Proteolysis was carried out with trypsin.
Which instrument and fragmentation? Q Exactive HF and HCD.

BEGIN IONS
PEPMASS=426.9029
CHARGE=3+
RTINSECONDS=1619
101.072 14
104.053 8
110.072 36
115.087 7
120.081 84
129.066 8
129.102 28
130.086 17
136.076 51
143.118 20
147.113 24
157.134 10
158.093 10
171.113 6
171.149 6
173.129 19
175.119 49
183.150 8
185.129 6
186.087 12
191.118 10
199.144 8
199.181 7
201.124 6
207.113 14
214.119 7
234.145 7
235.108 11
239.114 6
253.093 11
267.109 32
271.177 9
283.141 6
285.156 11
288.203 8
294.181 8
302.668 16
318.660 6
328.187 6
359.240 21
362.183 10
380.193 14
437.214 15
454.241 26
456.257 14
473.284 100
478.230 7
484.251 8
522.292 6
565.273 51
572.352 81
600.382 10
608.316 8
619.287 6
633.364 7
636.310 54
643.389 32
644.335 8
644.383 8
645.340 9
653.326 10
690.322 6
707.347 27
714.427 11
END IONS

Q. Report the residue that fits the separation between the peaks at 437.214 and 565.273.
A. It works out to 128.059, which fits glutamine (Q) (residue mass 128.059).

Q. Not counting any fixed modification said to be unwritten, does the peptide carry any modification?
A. No modification to report.

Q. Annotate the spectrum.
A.
175.119 → y1
288.203 → y2
359.240 → y3
473.284 → y4
572.352 → y5
643.389 → y6
714.427 → y7
267.109 → b2
380.193 → b3
437.214 → b4
565.273 → b5
283.141 → b5(2+)
636.310 → b6
318.660 → b6(2+)
707.347 → b7
158.093 → y1-NH3
271.177 → y2-NH3
456.257 → y4-NH3
362.183 → b3-H2O
619.287 → b6-NH3
690.322 → b7-NH3
239.114 → a2
608.316 → a6
143.118 → IG-CO internal
157.134 → AL-CO internal
171.113 → IG internal
185.129 → AL internal
186.087 → GQ internal
214.119 → VN internal
285.156 → AVN internal
101.072 → immonium Q
110.072 → immonium H

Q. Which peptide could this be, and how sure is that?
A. HEIGQAAVNALR, firm

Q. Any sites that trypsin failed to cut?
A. None.

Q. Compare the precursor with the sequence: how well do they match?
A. That is an error of +2.2 ppm, since the calculated m/z is 426.9020.

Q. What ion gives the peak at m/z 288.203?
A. The ion observed at m/z 288.203 is y2. It represents the last 2 residues (LR), charge 1+.

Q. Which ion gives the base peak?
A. That peak, m/z 473.284, is y4: the last 4 residues (NALR), charge 1+.